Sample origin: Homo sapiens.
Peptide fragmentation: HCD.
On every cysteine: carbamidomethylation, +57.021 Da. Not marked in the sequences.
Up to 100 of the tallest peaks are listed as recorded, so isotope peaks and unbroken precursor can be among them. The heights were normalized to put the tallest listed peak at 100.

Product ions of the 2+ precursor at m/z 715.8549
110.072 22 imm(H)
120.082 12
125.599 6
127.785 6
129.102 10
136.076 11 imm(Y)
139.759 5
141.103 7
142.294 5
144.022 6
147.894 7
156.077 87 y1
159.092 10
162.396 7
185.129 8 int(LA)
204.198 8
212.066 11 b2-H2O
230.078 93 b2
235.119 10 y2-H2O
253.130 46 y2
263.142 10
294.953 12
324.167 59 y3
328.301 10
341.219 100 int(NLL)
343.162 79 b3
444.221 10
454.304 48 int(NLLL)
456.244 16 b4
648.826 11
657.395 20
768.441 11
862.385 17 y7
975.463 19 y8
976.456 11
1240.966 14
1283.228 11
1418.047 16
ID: DNLLLDM(ox)YLAPH, probability 0.99
Modifications: oxidation on M7; Formula: C64H99N15O20S; From protein: COP9 signalosome complex subunit 1 (GPS1, Q13098); Species: Homo sapiens; Residues whose order the peaks leave open: D1-N2, D6-L9